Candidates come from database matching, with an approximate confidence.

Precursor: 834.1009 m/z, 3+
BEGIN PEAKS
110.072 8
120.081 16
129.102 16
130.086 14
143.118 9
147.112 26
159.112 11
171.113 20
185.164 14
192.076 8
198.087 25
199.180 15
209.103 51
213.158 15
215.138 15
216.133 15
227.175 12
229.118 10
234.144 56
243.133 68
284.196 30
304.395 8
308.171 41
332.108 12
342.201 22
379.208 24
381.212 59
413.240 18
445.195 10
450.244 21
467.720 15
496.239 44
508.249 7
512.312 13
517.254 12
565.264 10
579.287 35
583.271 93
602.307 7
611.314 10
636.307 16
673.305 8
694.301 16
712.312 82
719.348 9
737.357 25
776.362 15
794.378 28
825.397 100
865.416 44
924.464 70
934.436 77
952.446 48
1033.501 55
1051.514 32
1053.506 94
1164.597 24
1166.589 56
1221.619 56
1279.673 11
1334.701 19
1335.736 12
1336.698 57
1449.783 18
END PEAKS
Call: AHVAAEGAGSSIIGLLEVIESDFSK (98%)
Mods: none
Molecular formula: C110H178N28O38
Mass error: -1.9 ppm
Share of listed intensity explained: 81%
Bond coverage: 19 of 24
Protein match: Uncharacterized protein (PCOR1329_LOCUS39573, A0ABN9TJQ6)
Location: 538-562
Neutral mass: 2499.281 Da
Peaks accounted for: 825.397 y7, 1053.506 y9, 583.271 y5, 712.312 y6, 924.464 y8, 243.133 LE internal, 381.212 y3, 1336.698 y12, 234.144 y2, 1221.619 b14, 1166.589 y10, 1033.501 b12-H2O, 209.103 b2, 496.239 y4, 308.171 b3, 579.287 b6, 1051.514 b12, 284.196 IIG internal, 147.112 y1, 379.208 b4, 1164.597 b13, 342.201 LEV internal, 450.244 b5, 171.113 VA internal, 1334.701 b15, 1449.783 y13, 413.240 GLLE internal, 636.307 b7, 120.081 imm F, 129.102 y1-H2O, 694.301 y6-H2O, 215.138 LE-CO internal, 213.158 VI internal, 199.180 II-CO internal, 216.133 y2-H2O, 185.164 VI-CO internal, 130.086 y1-NH3, 517.254 b12-H2O 2+, 332.108 ESD internal, 227.175 II internal, 1279.673 y11, 611.314 b14 2+, 565.264 y5-H2O, 229.118 EV internal, 445.195 IESD internal, 143.118 VA-CO internal, 110.072 imm H, 602.307 b14-H2O 2+

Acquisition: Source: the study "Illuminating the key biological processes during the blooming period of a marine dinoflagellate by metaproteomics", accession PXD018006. The sample analysed here came from Prorocentrum donghaiense. The proteins had been digested by trypsin. The instrument in this experiment was Q Exactive HF; ions were fragmented by HCD.